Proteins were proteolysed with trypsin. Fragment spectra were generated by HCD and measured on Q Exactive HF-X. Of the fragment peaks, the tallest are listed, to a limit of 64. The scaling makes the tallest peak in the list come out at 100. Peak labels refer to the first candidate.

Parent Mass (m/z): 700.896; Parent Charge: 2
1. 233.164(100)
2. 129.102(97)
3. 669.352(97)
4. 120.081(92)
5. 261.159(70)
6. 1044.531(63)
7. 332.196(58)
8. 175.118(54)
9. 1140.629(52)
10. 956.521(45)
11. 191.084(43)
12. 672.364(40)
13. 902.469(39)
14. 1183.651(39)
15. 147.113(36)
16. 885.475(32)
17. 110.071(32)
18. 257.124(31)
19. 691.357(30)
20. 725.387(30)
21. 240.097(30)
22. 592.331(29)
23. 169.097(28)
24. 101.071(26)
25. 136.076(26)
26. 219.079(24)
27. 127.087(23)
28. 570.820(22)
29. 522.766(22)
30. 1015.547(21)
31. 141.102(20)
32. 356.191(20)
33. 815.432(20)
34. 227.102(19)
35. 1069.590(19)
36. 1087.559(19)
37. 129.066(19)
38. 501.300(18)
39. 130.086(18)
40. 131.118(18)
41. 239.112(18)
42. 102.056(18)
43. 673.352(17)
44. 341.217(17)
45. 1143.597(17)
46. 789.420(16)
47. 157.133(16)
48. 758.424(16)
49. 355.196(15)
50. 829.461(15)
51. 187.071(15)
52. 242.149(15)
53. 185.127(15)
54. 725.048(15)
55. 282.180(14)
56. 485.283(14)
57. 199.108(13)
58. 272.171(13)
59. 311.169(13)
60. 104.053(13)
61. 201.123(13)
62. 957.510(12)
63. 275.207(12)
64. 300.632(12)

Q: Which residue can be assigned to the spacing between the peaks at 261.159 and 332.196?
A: They sit 71.037 apart, and that matches alanine (A) (residue mass 71.037).

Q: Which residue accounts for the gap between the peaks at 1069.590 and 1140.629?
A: The step is 71.039; alanine (A) has residue mass 71.037 and matches it.

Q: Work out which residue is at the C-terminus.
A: Lysine, K.

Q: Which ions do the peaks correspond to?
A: 147.113 y1, 275.207 y2, 501.300 y4, 672.364 y6, 885.475 y8, 956.521 y9, 1069.590 y10, 1140.629 y11, 570.820 y11^2, 261.159 b2, 332.196 b3, 129.102 y1-H2O, 130.086 y1-NH3, 233.164 a2, 355.196 internal-PEK, 102.056 imm. E, 120.081 imm. F

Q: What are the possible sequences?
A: FIALANVGNPEKK (confidence 0.99)

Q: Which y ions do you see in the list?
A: y1, y2, y4, y6, y8, y9, y10 and y11.